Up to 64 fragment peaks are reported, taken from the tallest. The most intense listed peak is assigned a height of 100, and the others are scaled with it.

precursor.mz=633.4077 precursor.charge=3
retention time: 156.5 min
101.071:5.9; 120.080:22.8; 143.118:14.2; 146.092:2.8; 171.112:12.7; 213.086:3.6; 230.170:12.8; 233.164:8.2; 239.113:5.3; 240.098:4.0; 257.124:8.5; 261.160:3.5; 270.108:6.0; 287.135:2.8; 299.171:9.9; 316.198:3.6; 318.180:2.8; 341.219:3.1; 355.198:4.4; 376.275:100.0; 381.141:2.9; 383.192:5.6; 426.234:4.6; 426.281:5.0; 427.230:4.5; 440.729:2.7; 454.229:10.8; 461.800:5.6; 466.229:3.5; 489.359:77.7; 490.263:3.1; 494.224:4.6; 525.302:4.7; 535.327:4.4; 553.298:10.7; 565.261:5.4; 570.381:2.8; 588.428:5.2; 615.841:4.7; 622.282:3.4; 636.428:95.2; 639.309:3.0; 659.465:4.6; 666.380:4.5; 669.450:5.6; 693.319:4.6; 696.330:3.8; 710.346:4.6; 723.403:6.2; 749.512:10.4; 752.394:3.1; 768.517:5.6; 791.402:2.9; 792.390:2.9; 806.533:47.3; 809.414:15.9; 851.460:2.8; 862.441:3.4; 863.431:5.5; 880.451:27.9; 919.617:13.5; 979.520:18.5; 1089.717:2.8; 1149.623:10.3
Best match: [TMT6plex]-IVQVVTAEAVAVLK[TMT6plex] [99%]
PTMs: a TMT 6/10/11-plex tag on the N-terminus and a TMT 6/10/11-plex tag on K14; Precursor error: -0.3 ppm; Bonds covered: 7 of 13; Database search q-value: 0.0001; Precursor neutral mass: 1897.201 Da; Stretches of unproven order: I1-Q3, T6-V10
What each peak is:
101.071:5.9 "imm Q"; 120.080:22.8 "unassigned"; 143.118:14.2 "unassigned"; 146.092:2.8 "unassigned"; 171.112:12.7 "unassigned"; 213.086:3.6 "unassigned"; 230.170:12.8 "intact tag"; 233.164:8.2 "unassigned"; 239.113:5.3 "unassigned"; 240.098:4.0 "unassigned"; 257.124:8.5 "unassigned"; 261.160:3.5 "unassigned"; 270.108:6.0 "unassigned"; 287.135:2.8 "unassigned"; 299.171:9.9 "unassigned"; 316.198:3.6 "unassigned"; 318.180:2.8 "unassigned"; 341.219:3.1 "int(AVAV)"; 355.198:4.4 "unassigned"; 376.275:100.0 "y1"; 381.141:2.9 "unassigned"; 383.192:5.6 "unassigned"; 426.234:4.6 "unassigned"; 426.281:5.0 "unassigned"; 427.230:4.5 "unassigned"; 440.729:2.7 "unassigned"; 454.229:10.8 "unassigned"; 461.800:5.6 "unassigned"; 466.229:3.5 "unassigned"; 489.359:77.7 "y2"; 490.263:3.1 "unassigned"; 494.224:4.6 "unassigned"; 525.302:4.7 "unassigned"; 535.327:4.4 "unassigned"; 553.298:10.7 "unassigned"; 565.261:5.4 "unassigned"; 570.381:2.8 "b3"; 588.428:5.2 "y3"; 615.841:4.7 "unassigned"; 622.282:3.4 "unassigned"; 636.428:95.2 "unassigned"; 639.309:3.0 "unassigned"; 659.465:4.6 "y4"; 666.380:4.5 "unassigned"; 669.450:5.6 "b4"; 693.319:4.6 "unassigned"; 696.330:3.8 "unassigned"; 710.346:4.6 "unassigned"; 723.403:6.2 "unassigned"; 749.512:10.4 "unassigned"; 752.394:3.1 "unassigned"; 768.517:5.6 "b5"; 791.402:2.9 "unassigned"; 792.390:2.9 "unassigned"; 806.533:47.3 "unassigned"; 809.414:15.9 "unassigned"; 851.460:2.8 "unassigned"; 862.441:3.4 "unassigned"; 863.431:5.5 "unassigned"; 880.451:27.9 "unassigned"; 919.617:13.5 "unassigned"; 979.520:18.5 "unassigned"; 1089.717:2.8 "unassigned"; 1149.623:10.3 "unassigned"

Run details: Sample species: Felis catus. Sample conditions: material: kidney medulla. Proteins were subjected to digestion with trypsin. Measured on Orbitrap Fusion Lumos.